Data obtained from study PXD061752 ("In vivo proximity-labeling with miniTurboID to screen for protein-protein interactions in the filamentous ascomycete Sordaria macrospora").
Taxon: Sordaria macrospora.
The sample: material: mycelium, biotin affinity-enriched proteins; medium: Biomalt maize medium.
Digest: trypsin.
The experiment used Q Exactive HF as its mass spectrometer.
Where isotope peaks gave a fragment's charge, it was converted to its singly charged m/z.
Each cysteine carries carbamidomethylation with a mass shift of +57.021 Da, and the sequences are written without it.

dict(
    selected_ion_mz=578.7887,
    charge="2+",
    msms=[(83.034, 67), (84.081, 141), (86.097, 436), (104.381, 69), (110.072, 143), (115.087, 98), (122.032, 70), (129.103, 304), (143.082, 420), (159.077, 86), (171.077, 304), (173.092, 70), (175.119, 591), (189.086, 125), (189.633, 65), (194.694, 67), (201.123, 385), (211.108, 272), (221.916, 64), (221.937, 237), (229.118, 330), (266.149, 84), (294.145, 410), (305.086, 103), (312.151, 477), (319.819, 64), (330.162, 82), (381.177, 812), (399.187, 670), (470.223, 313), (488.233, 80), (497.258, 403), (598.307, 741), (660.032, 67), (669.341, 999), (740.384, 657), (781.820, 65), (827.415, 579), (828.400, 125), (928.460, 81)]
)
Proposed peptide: (+27.99)-ISTSAATGQHR
Chance of being right: 0.90
Lower-ranked matches: none close
Modified residues: formylation on the N-terminus
Molecular formula: C46H77N17O18
Monoisotopic mass: 1155.5632 Da
Mass error: -0.3 ppm
Cleavages seen: 7 of 10
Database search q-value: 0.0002
Taxon: Sordaria macrospora
Order not fixed by the main ion series: I1-S2, G8-H10
Ions assigned:
imm L/I	86.097
imm H	110.072
int(AA-CO)	115.087
int(AA)	143.082
int(SA)	159.077
int(ST-H2O)	171.077
int(AT)	173.092
y1	175.119
int(ST)	189.086
a2	201.123
b2-H2O	211.108
b2	229.118
b3-H2O	312.151
b3	330.162
b4-H2O	399.187
b5-H2O	470.223
b5	488.233
y4	497.258
y5	598.307
y6	669.341
y7	740.384
y8	827.415
y9	928.460